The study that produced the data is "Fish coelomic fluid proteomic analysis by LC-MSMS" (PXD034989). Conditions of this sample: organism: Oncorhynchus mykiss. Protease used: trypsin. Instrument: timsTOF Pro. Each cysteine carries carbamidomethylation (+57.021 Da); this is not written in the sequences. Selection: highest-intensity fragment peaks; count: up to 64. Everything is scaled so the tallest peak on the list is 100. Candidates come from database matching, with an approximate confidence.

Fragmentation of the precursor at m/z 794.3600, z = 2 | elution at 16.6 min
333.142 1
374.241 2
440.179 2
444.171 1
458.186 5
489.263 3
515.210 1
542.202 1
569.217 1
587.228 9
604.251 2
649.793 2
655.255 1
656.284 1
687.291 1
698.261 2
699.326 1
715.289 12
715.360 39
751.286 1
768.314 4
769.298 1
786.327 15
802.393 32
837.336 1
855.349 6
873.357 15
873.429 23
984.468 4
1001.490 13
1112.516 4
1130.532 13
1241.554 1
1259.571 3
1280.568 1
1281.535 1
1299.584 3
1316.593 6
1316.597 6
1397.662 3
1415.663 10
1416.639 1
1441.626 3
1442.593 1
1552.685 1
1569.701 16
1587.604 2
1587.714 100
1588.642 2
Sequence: GDVGEEQASPEDNIK - near certain
PTMs: none; Error: -0.4 ppm; Backbone bonds with an ion: 10 of 14; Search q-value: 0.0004; Precursor neutral mass: 1586.705 Da; Order not fixed by the main ion series: G1-D2, P10-E11, N13-K15
Peak annotations:
333.142 1 none
374.241 2 y3
440.179 2 b5-18
444.171 1 internal-GEEQ
458.186 5 b5
489.263 3 y4
515.210 1 none
542.202 1 none
569.217 1 b6-18
587.228 9 b6
604.251 2 none
649.793 2 y12-18^2
655.255 1 none
656.284 1 none
687.291 1 a7
698.261 2 b7-17
699.326 1 y13-18^2
715.289 12 b7
715.360 39 y6
751.286 1 none
768.314 4 b8-18
769.298 1 b8-17
786.327 15 b8
802.393 32 y7
837.336 1 none
855.349 6 b9-18
873.357 15 b9
873.429 23 y8
984.468 4 y9-17
1001.490 13 y9
1112.516 4 y10-18
1130.532 13 y10
1241.554 1 y11-18
1259.571 3 y11
1280.568 1 none
1281.535 1 none
1299.584 3 none
1316.593 6 none
1316.597 6 y12
1397.662 3 y13-18
1415.663 10 y13
1416.639 1 none
1441.626 3 none
1442.593 1 none
1552.685 1 none
1569.701 16 none
1587.604 2 none
1587.714 100 precursor
1588.642 2 none